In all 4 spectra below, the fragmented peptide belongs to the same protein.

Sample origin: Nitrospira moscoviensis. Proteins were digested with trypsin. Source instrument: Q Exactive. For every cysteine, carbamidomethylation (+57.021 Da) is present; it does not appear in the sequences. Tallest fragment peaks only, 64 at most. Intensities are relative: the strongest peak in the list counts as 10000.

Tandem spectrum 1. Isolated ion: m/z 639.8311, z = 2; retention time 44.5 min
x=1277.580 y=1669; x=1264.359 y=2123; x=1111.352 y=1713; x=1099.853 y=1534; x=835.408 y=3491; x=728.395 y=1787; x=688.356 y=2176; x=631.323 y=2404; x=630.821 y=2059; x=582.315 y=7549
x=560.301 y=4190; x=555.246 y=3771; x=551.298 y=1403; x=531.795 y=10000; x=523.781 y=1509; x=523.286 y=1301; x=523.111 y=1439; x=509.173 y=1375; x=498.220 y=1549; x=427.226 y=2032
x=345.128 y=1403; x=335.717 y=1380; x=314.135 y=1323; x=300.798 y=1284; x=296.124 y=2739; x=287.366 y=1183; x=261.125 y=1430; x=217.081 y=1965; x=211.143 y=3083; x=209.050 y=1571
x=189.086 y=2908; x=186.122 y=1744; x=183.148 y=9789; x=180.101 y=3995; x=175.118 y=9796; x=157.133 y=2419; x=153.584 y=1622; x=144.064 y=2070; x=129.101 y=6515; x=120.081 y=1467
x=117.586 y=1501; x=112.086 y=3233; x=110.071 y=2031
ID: DTPIFTCIRR
Conf.: near certain
Peaks accounted for: 112.086 -> imm. R-NH3; 120.081 -> imm. F; 175.118 -> y1; 183.148 -> int PI-CO; 189.086 -> a2; 211.143 -> int PI; 217.081 -> b2; 296.124 -> b3-H2O; 314.135 -> b3; 427.226 -> b4; 523.286 -> y8-NH3 2+; 531.795 -> y8 2+; 582.315 -> y9 2+; 630.821 -> p-H2O 2+; 631.323 -> p-NH3 2+; 688.356 -> y5-NH3; 835.408 -> y6-NH3

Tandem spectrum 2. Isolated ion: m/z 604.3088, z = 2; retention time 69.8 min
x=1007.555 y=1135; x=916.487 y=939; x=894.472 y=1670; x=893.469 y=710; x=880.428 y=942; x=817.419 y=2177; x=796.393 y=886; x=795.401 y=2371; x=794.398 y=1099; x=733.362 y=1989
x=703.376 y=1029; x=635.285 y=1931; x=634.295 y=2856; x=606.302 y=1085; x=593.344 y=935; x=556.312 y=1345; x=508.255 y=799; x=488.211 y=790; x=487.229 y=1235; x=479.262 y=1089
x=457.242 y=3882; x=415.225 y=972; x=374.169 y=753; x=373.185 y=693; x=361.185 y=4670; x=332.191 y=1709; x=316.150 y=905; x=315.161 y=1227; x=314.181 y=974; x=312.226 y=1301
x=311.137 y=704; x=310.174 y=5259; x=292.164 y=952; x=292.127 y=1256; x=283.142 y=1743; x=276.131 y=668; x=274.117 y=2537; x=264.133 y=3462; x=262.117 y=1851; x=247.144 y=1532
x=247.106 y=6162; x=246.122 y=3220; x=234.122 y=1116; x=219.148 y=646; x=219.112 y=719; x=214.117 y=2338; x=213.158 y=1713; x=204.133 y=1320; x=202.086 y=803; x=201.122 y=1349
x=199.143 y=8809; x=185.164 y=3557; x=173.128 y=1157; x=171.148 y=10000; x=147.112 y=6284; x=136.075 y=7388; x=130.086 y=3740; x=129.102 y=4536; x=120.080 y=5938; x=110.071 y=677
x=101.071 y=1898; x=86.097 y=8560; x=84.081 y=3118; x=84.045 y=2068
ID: QYVNFVFYK
Conf.: near certain
Peaks accounted for: 84.045 -> imm. Q-NH3; 84.081 -> imm. K-NH3; 101.071 -> a1; 120.080 -> imm. F; 129.102 -> y1-H2O; 130.086 -> y1-NH3; 136.075 -> imm. Y; 147.112 -> y1; 264.133 -> a2; 274.117 -> b2-H2O; 292.127 -> b2; 292.164 -> y2-H2O; 310.174 -> y2; 361.185 -> int VNF; 373.185 -> b3-H2O; 374.169 -> b3-NH3; 457.242 -> y3; 487.229 -> b4-H2O; 488.211 -> b4-NH3; 508.255 -> int NFVF; 556.312 -> y4; 634.295 -> b5-H2O; 635.285 -> b5-NH3; 703.376 -> y5; 733.362 -> b6-H2O; 817.419 -> y6; 880.428 -> b7-H2O; 916.487 -> y7
Looks chimeric with: VVIVSDLFQGK, charge 2, m/z 602.85; its peaks: 199.143 -> b2; 204.133 -> y2; 312.226 -> b3; 332.191 -> y3; 794.398 -> y7; 893.469 -> y8

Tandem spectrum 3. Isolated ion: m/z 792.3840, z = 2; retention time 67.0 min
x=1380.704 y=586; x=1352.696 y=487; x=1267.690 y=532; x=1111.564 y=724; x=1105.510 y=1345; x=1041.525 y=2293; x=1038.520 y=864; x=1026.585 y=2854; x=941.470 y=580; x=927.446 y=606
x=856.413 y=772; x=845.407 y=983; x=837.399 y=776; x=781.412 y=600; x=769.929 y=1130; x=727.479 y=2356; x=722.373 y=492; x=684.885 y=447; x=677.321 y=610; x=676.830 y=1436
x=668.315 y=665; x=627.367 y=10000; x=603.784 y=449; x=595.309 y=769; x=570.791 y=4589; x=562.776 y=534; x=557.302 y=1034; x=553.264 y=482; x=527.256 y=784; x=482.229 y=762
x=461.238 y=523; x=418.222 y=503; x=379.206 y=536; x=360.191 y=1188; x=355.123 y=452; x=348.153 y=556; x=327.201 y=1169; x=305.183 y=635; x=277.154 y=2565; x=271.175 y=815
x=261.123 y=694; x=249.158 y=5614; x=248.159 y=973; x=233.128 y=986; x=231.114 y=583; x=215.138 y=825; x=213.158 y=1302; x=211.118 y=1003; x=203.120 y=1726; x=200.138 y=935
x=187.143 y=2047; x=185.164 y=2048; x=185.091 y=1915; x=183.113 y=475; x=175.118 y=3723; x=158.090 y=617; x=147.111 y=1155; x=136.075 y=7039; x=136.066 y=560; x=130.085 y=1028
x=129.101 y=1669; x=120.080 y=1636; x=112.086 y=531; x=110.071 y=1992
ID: YLTTPYSYLSM(+15.99)TK
Conf.: near certain
Peaks accounted for: 129.101 -> y1-H2O; 130.085 -> y1-NH3; 136.075 -> imm. Y; 147.111 -> y1; 248.159 -> y2; 249.158 -> a2; 277.154 -> b2; 348.153 -> int PYS; 360.191 -> b3-H2O; 461.238 -> b4-H2O; 482.229 -> y4; 553.264 -> y9 2+; 595.309 -> y5; 603.784 -> y10 2+; 845.407 -> y7; 1041.525 -> y9-CH4SO; 1105.510 -> y9
Looks chimeric with: TIDARPSDAIALALR, charge 2, m/z 791.94; its peaks: 175.118 -> y1; 215.138 -> b2; 557.302 -> b5; 727.479 -> y7; 856.413 -> b8; 927.446 -> b9; 1026.585 -> y10; 1111.564 -> b11

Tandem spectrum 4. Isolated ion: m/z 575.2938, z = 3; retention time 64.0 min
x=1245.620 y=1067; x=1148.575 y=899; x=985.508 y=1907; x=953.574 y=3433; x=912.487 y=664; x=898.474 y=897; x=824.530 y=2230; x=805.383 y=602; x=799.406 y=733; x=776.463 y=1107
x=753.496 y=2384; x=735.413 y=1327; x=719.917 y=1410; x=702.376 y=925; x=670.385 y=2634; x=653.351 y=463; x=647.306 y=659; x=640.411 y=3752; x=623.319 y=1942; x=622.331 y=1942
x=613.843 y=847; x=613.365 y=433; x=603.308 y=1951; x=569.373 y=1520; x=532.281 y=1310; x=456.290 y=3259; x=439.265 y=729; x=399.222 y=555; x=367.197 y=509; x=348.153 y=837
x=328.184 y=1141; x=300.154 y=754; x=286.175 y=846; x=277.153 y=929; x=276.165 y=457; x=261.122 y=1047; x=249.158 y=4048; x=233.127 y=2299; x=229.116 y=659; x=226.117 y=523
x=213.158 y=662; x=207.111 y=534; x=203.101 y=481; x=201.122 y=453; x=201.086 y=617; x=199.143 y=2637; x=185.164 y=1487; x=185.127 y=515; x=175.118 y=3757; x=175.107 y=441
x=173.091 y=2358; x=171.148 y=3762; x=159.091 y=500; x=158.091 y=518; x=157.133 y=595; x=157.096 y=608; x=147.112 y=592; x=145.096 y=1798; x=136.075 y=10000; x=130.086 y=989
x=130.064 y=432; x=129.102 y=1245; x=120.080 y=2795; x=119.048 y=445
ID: YLTTPYSYLSMTKR
Conf.: near certain
Peaks accounted for: 136.075 -> imm. Y; 158.091 -> y1-NH3; 175.118 -> y1; 249.158 -> a2; 277.153 -> b2; 300.154 -> int TTP; 348.153 -> int PYS; 622.331 -> y5; 623.319 -> y10 2+; 735.413 -> y6; 898.474 -> y7; 985.508 -> y8; 1148.575 -> y9; 1245.620 -> y10

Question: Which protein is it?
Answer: Chlorite dismutase (cld2, A0A0K2GDB5).

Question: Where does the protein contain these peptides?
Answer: QYVNFVFYK (16-24), YLTTPYSYLSMTK (98-110), YLTTPYSYLSMTKR (98-111), DTPIFTCIRR (220-229).

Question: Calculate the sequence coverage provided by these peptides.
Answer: Of the 240 residues in the protein, the peptides cover 33, or 14%.